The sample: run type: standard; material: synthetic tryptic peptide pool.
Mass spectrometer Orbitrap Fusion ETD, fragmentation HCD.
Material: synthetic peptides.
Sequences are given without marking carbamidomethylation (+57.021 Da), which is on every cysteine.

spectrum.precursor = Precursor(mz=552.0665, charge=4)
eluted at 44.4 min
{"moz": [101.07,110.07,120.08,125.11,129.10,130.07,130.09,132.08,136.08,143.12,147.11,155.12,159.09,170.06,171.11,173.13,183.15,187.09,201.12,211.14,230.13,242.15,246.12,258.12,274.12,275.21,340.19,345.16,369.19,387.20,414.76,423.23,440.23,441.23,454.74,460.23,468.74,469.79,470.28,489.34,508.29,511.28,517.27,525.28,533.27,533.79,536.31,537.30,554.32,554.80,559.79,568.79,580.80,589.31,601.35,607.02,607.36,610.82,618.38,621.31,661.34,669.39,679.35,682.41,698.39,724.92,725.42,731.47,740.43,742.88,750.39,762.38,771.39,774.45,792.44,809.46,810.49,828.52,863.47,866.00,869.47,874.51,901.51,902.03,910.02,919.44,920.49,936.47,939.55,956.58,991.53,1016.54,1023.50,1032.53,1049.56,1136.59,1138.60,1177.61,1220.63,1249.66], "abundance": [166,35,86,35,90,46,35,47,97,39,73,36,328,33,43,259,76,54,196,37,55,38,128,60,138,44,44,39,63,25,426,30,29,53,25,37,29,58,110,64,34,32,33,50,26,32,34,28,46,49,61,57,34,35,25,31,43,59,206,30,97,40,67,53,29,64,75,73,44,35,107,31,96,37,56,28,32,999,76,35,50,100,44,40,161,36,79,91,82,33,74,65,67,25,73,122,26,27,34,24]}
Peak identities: 147.11: y1, 275.21: y2, 489.34: y4, 618.38: y5, 731.47: y6, 828.52: y7, 414.76: y7++, 956.58: y8, 724.92: y14++, 774.45: y15++, 874.51: y17++, 910.02: y18++, 607.02: y18+++, 201.12: b2, 387.20: b3, 533.27: b11++, 1136.59: b12, 568.79: b12++, 1249.66: b13, 129.10: y1-H2O, 130.09: y1-NH3, 601.35: y5-NH3, 939.55: y8-NH3, 469.79: y8-H2O++, 470.28: y8-NH3++, 866.00: y17-NH3++, 901.51: y18-NH3++, 369.19: b3-H2O, 440.23: b4-H2O, 559.79: b12-H2O++, 173.13: a2, 183.15: internal PI-CO, 211.14: internal PI, 230.13: internal WA-CO, 242.15: internal LQ, 246.12: internal SW-CO, 258.12: internal WA, 274.12: internal SW, 340.19: internal PIE, 345.16: internal SWA, 441.23: internal PIET, 554.32: internal PIETL, 682.41: internal PIETLK, 101.07: Q immonium, 110.07: H immonium, 159.09: W immonium, 607.36: y18+++ M+1, 725.42: y14++ M+1, 902.03: y18-NH3++ M+1
Leading candidate: LSWASLVHGGGALQPIETLKK
Reliability: firm
Modifications: none
Monoisotopic mass: 2204.2317 Da
Precursor mass error: +2.3 ppm
Bond coverage: 14 of 20
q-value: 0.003
Neutral mass: 2204.237 Da
Order taken from the database: L1-S2, S5-L6, H8-G11, T18-L19